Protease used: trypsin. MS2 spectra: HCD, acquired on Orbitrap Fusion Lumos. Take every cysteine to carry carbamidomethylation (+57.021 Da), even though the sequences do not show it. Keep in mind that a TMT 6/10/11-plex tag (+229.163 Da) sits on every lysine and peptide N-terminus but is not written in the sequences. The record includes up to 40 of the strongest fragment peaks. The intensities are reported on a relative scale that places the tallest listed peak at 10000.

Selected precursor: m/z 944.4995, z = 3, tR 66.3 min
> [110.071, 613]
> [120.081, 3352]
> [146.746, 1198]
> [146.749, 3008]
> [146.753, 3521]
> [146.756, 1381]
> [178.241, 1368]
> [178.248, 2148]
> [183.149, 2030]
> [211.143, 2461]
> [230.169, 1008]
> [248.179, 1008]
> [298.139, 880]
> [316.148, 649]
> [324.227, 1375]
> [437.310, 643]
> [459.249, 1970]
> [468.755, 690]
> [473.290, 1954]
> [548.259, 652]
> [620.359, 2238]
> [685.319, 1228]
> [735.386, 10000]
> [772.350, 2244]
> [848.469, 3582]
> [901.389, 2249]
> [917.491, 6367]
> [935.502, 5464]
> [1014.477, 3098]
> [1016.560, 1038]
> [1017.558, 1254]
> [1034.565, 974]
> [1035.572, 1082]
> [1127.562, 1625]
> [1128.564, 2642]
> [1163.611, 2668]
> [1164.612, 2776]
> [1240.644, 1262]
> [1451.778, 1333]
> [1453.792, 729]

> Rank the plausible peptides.
ATAFN[+0.9840]LSVEFAPIILLESHCAAAR (near certain, 99%)

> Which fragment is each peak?
y5 548.259
y6 +H 685.319
y7 +S 772.350
y8 +E 901.389
y9 +L 1014.477
y10 +L 1127.562
y11 +I 1240.644
b3 +ATA 473.290
b4 +F 620.359
b5 +N[+0.9840] 735.386
b6 +L 848.469
b7 +S 935.502
b8 +V 1034.565
b9 +E 1163.611
b7-18 917.491
b8-18 1016.560
internal PI-28 183.149
internal PI 211.143
internal N[+0.9840]LS-18 298.139
internal N[+0.9840]LS 316.148
internal PII 324.227
internal PIIL 437.310
H immonium 110.071
F immonium 120.081
cleaved tag 230.169
b8-18 iso1 1017.558
b8 iso1 1035.572
b9 iso1 1164.612

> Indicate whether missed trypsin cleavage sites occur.
No.

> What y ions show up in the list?
y5, y6, y7, y8, y9, y10 and y11.

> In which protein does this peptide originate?
Myelin-associated glycoprotein (Mag, P20917), residues 402 to 425.

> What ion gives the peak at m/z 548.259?
m/z 548.259 represents y5, namely the last 5 residues (CAAAR), charge 1+.